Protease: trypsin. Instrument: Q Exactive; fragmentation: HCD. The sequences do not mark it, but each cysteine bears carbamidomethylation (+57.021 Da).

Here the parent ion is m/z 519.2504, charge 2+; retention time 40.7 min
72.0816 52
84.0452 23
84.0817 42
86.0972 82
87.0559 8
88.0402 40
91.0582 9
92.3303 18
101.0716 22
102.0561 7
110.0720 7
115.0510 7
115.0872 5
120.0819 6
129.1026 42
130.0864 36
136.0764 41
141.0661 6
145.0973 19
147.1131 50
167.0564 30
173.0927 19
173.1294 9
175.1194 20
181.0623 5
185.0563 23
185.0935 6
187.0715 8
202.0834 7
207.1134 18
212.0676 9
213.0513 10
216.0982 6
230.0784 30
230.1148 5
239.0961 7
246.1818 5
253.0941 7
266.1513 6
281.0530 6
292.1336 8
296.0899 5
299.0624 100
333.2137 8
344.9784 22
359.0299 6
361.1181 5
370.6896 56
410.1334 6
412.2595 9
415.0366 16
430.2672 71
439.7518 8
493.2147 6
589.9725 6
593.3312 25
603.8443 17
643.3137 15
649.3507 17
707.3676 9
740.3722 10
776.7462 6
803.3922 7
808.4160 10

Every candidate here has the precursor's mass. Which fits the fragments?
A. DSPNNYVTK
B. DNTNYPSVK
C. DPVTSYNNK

Select B (DNTNYPSVK).

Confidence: 0.99
Identified fragments:
imm. V	72.0816
imm. K-17	84.0817
imm. N	87.0559
a(1)	88.0402
y(1)-18	129.1026
y(1)-17	130.0864
imm. Y	136.0764
y(1)	147.1131
a(2)	202.0834
b(2)-18	212.0676
b(2)-17	213.0513
b(2)	230.0784
y(2)	246.1818
y(3)	333.2137
y(4)-18	412.2595
y(4)	430.2672
y(5)	593.3312
y(6)	707.3676
y(7)	808.4160